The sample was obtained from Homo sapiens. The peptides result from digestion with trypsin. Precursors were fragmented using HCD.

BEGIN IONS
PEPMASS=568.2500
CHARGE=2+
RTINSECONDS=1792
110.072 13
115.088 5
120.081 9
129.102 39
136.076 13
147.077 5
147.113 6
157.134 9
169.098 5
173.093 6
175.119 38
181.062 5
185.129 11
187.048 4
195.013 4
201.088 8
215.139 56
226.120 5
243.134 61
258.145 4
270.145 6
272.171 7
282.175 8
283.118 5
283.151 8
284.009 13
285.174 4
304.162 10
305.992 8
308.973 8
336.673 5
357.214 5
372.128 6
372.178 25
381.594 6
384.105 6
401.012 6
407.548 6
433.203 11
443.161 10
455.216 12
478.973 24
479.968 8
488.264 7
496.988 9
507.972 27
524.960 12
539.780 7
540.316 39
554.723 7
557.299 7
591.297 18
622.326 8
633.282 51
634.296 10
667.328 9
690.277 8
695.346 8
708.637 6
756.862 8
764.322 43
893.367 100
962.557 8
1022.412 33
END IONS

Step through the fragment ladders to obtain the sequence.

Precursor m/z 568.2500, charge 2+, neutral mass 1134.485 Da.

The y-ion series, read from the C-terminus, with a start of 19.018 (water plus a proton):
y1 175.119: +156.101 = R
y2 304.162: +129.043 = E
y3 433.203: +129.041 = perhaps E
y5 633.282: +200.079 = possibly A + E
y6 764.322: +131.040 = M
y7 893.367: +129.045 = E
y8 1022.412: +129.045 = E
Difference between MH+ and the last y ion: 113.08 = L/I

Reading from the N-terminal end, the b series starts at a proton (1.007):
b2 243.134: +242.127 = possibly E + L/I, or K + N
b3 372.178: +129.044 = E

Result: LEEM(200.079 Da)(129.041 Da)ER, incomplete where a mass is shown. I and L are not distinguished.

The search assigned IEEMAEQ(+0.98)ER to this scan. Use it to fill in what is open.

- AE: calculated 200.080, observed 200.079
- Q(+0.98): calculated 129.043, observed 129.041
Its calculated mass is 1134.486 Da, and the precursor gives 1134.485.

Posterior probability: 0.99
Peak labels: 893.367 -> y7, 243.134 -> b2, 215.139 -> a2, 633.282 -> y5, 764.322 -> y6, 175.119 -> y1, 1022.412 -> y8, 372.178 -> b3, 433.203 -> y3, 304.162 -> y2, 201.088 -> int(AE), 173.093 -> int(AE-28)